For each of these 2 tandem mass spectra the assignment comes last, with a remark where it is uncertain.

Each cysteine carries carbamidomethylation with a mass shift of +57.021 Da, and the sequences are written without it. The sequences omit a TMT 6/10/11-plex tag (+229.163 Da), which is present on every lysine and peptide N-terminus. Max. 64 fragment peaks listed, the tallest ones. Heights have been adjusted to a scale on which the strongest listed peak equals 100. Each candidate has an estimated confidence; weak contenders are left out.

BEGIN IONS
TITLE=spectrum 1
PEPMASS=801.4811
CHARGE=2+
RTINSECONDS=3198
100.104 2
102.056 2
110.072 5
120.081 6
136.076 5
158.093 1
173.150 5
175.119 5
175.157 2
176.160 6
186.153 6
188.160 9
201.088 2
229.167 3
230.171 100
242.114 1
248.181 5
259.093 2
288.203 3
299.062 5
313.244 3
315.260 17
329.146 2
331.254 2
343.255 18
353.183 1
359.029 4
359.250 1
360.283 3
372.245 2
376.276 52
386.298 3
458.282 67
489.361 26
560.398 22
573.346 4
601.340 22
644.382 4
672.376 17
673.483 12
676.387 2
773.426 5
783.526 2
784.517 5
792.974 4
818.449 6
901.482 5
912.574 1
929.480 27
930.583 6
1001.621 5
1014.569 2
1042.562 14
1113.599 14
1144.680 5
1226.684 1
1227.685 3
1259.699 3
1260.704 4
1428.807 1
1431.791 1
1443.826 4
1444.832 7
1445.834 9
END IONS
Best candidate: LDE(me)AEQLALK (confidence 0.45) / LDE(me)AEQIALK (confidence 0.45)
Leucine and isoleucine cannot be told apart here.
Peaks accounted for (first sequence): whole tag = 230.171, b2 = 458.282, y1 = 376.276, b6 = 929.480, y2 = 489.361, y3 = 560.398, b3 = 601.340, b1 = 343.255, b4 = 672.376, a1 = 315.260, b7 = 1042.562, b8 = 1113.599, y4 = 673.483, y6 = 930.583, y5-NH3 = 784.517, a6 = 901.482, y8 = 1144.680, y7 = 1001.621, a3 = 573.346, p-NH3++ = 792.974, a4 = 644.382, y9 isotope = 1260.704, y9 = 1259.699, internal DE(me) = 259.093, a7 = 1014.569, E immonium = 102.056, internal AEQ = 329.146, internal AE = 201.088, y1-NH3 = 359.250, y6-H2O = 912.574, b9 = 1226.684

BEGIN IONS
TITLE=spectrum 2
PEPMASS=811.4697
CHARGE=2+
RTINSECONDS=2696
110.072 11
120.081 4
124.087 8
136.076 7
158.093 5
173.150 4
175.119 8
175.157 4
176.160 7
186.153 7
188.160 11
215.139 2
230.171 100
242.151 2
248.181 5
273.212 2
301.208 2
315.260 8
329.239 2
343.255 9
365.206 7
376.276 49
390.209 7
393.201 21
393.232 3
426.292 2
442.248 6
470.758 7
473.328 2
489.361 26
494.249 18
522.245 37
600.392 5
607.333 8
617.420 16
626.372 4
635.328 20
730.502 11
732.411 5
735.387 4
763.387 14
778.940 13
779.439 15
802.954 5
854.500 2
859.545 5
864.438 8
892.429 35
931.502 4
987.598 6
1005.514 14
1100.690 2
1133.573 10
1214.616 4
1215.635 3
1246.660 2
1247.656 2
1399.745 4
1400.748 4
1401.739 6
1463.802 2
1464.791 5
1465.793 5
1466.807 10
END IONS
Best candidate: M(diox)ELQEIQLK (confidence 0.45) / M(diox)EIQEIQLK (confidence 0.45)
Leucine and isoleucine cannot be told apart here.
Peaks accounted for (first sequence): whole tag = 230.171, y1 = 376.276, b2 = 522.245, b5 = 892.429, y2 = 489.361, b1 = 393.201, b3 = 635.328, a2 = 494.249, y3 = 617.420, b6 = 1005.514, b4 = 763.387, y4 = 730.502, b7 = 1133.573, a5 = 864.438, a3 = 607.333, a1 = 365.206, y6 = 987.598, y5 = 859.545, y3-NH3 = 600.392, p-NH3++ = 802.954, a4 = 735.387, internal LQ = 242.151, b8 isotope = 1247.656, b8 = 1246.660, y7 = 1100.690

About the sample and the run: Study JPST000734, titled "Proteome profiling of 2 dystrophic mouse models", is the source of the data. Organism(s): Mus musculus. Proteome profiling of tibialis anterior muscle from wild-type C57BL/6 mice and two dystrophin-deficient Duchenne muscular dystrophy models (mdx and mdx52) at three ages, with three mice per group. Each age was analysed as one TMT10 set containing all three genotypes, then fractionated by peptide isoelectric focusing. The enzyme used for digestion was trypsin. Recorded with HCD fragmentation (instrument: Q Exactive).